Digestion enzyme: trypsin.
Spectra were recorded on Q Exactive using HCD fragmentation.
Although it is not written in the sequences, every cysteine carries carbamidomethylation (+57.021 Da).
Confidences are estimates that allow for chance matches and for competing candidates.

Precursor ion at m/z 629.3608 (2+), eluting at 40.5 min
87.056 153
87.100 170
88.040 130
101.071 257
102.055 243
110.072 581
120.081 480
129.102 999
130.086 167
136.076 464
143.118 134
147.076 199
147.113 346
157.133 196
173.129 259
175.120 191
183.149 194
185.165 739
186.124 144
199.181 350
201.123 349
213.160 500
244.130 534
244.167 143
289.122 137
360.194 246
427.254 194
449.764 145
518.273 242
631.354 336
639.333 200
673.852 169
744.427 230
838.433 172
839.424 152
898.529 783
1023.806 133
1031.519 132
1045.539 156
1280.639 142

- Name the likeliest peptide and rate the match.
  VIM[Oxidation]PAVLEEIK
Match confidence: 99%
Alternatives: none found

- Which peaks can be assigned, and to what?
  147.113 y1 | 518.273 y4 | 631.354 y5 | 898.529 y8 | 449.764 y8++ | 213.160 b2 | 360.194 b3 | 129.102 y1-H2O | 130.086 y1-NH3 | 185.165 a2 | 639.333 internal PAVLEE | 102.055 E immonium

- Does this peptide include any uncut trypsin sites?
  Count: 0.

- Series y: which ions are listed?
  y1, y4, y5 and y8.

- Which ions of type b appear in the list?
  b2 and b3.